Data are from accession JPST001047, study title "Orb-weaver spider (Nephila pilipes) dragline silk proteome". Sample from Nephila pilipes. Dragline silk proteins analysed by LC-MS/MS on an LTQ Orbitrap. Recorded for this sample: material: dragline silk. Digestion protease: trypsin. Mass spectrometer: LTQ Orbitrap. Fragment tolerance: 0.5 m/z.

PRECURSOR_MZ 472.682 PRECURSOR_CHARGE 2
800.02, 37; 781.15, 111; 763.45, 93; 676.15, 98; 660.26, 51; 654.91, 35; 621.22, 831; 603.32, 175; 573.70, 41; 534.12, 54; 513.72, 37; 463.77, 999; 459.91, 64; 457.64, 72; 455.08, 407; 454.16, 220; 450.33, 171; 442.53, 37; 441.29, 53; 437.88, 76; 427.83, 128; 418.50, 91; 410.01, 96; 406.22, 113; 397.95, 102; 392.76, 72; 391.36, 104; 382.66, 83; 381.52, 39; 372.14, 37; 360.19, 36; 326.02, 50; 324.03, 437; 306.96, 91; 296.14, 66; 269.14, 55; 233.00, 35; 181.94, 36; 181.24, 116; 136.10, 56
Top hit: YC[Carbamidomethyl]SQHSY [secure]
Calculated mass: 943.3494 Da; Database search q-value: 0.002; Measured neutral mass: 943.349 Da; Specificity: one end was not made by the enzyme
Fragment matches: 181.94 (y1), 269.14 (y2), 296.14 (a2), 324.03 (b2), 391.36 (y6²⁺), 406.22 (y3), 463.77 (p-H2O²⁺), 534.12 (y4), 603.32 (y5-H2O), 621.22 (y5), 676.15 (b5), 781.15 (y6)